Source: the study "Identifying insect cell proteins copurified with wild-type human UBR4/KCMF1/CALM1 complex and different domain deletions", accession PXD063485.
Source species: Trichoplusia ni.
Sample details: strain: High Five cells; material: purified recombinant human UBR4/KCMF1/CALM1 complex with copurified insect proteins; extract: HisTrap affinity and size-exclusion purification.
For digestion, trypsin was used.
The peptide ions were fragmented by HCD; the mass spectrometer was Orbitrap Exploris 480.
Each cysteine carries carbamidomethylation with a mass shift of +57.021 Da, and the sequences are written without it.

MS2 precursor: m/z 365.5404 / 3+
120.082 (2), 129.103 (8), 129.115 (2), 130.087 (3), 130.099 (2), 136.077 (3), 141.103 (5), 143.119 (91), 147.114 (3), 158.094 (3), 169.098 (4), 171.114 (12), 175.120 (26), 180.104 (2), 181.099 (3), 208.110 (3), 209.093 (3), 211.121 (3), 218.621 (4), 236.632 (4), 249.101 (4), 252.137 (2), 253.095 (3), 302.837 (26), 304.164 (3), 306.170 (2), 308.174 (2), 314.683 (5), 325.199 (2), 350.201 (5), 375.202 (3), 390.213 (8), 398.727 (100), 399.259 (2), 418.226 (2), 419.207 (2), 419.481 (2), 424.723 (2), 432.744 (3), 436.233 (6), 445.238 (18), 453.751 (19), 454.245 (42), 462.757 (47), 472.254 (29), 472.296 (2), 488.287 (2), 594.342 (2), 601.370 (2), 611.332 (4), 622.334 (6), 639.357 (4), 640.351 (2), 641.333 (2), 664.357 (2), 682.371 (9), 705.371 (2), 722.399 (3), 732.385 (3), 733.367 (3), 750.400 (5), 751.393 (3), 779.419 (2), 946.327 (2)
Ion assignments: y7++ at 398.727, a2 at 143.119, y8++ at 462.757, y4-H2O at 454.245, y4 at 472.254, y1 at 175.120, y8-H2O++ at 453.751, b2 at 171.114, y6-NH3 at 682.371, y7-NH3++ at 390.213, internal PARPAE at 622.334, internal PA-CO at 141.103, y5++ at 314.683, y6++ at 350.201, y5-NH3 at 611.332, internal PA at 169.098, y4++ at 236.632, y1-NH3 at 158.094, y3 at 375.202, y2 at 304.164, y5-NH3++ at 306.170, internal PAR at 325.199, y7-NH3 at 779.419, immonium R at 129.115
Proposed sequence: GIQPARPAER
Probability: 0.99
Modified residues: none | Formula: C46H79N17O14 | Calculated mass: 1093.5992 Da | Matched intensity: 75% | Protein match: Large ribosomal subunit protein eL34 (LOC113503678, A0A7E5WME8) | Residues: 53-62 | Species: Trichoplusia ni | Neutral mass: 1093.599 Da | Stretches of unproven order: G1-I2